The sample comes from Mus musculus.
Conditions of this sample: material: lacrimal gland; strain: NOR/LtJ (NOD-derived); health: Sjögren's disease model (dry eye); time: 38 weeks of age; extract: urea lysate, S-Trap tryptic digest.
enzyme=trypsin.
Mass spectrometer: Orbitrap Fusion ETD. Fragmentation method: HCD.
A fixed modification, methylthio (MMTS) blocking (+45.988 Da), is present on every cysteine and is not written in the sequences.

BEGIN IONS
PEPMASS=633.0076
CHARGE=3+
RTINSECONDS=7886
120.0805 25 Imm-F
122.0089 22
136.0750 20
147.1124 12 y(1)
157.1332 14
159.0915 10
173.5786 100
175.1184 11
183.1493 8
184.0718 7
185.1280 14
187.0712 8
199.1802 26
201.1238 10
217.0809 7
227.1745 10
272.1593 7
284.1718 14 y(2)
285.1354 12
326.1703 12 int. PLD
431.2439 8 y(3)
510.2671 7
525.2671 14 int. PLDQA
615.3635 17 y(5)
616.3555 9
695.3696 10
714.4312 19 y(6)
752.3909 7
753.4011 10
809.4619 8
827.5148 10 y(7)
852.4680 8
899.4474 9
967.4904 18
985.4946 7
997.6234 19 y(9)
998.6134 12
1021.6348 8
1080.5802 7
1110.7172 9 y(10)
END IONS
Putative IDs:
- (ac)-ACPLDQAIGLLVAIFHK, 99%
Chemical formula: C87H141N21O22S2
Theoretical neutral mass: 1896.0001 Da
Precursor mass error: +0.4 ppm
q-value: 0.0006
Protein match: Protein S100-A6 (S100a6, P14069)
Order not fixed by the main ion series: A1-A7, G9-L10, A13-I14